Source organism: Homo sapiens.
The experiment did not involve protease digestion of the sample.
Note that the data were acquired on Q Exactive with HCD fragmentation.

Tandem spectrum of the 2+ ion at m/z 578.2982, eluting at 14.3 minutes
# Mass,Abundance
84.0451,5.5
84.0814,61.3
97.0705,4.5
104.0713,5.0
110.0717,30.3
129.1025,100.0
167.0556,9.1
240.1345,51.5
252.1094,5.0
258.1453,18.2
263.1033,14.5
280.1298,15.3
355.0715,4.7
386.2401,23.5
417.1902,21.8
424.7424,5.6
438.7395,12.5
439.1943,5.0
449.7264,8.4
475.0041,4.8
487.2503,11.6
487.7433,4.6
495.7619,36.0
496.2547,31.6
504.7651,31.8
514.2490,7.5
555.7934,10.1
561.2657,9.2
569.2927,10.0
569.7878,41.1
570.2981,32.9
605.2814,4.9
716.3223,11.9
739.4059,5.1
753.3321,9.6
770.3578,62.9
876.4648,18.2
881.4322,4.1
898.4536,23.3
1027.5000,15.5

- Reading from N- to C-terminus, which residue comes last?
  Phenylalanine, F.

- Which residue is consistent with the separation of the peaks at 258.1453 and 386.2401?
  The two peaks differ by 128.0948; this matches lysine (K), residue mass 128.0950.

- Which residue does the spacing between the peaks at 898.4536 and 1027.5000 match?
  The separation is 129.0464, consistent with glutamate (E) at residue mass 129.0426.

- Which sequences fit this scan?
    KEKPQQHNF - 99%

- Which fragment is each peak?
  y6+ (770.3578), imm(K-NH3) (84.0814), b2-H2O+ (240.1345), precursor-NH3++ (569.7878), b8++ (495.7619), imm(H) (110.0717), b3+ (386.2401), y7+ (898.4536), y3+ (417.1902), b2+ (258.1453), b7+ (876.4648), y8+ (1027.5000), y2+ (280.1298), y2-NH3+ (263.1033), b7++ (438.7395), b8-NH3++ (487.2503), precursor-H2O++ (569.2927), y6-NH3+ (753.3321), y7++ (449.7264), y8++ (514.2490), imm(E-H2O) (84.0451), b6+ (739.4059), internal HN (252.1094), internal PQQHN (605.2814), y7-NH3+ (881.4322)